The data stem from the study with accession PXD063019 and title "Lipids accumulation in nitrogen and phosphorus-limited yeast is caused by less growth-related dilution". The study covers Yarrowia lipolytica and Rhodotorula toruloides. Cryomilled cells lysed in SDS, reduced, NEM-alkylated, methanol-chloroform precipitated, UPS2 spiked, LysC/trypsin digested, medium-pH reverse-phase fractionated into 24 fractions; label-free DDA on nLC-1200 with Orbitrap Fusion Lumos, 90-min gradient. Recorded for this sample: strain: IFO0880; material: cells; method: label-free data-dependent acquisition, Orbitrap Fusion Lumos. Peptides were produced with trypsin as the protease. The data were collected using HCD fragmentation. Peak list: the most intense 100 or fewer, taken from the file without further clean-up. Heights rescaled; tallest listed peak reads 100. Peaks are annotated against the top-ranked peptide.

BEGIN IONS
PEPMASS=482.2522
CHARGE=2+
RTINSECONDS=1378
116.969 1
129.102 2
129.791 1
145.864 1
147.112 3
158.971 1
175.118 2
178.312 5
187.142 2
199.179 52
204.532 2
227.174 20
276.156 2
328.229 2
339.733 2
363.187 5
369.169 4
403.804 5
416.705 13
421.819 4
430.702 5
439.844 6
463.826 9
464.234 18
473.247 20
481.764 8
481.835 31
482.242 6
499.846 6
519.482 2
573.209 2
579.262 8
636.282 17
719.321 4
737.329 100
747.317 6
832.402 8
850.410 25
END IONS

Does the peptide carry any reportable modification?
No, there is none to report.

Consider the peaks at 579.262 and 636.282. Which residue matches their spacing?
The gap is 57.020, which matches glycine (G), residue mass 57.021.

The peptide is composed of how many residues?
A total of 9 residues.

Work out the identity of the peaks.
ion	m/z
y1 +K	147.112
y2 +E	276.156
y3 +S	363.187
y4 +T	464.234
y5 +D	579.262
y6 +G	636.282
y7 +T	737.329
y7^2	369.169
y8 +L	850.410
b2 +IL	227.174
y1-H2O	129.102
y7-H2O	719.321
y8-H2O	832.402
y8-H2O^2	416.705
a2	199.179
prec-H2O^2	473.247

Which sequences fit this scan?
ILTGDTSEK - 0.99

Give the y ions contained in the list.
y1, y2, y3, y4, y5, y6, y7 and y8.

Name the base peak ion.
m/z: 737.329 | Ion: y7 | Description: the last 7 residues (TGDTSEK), charge 1+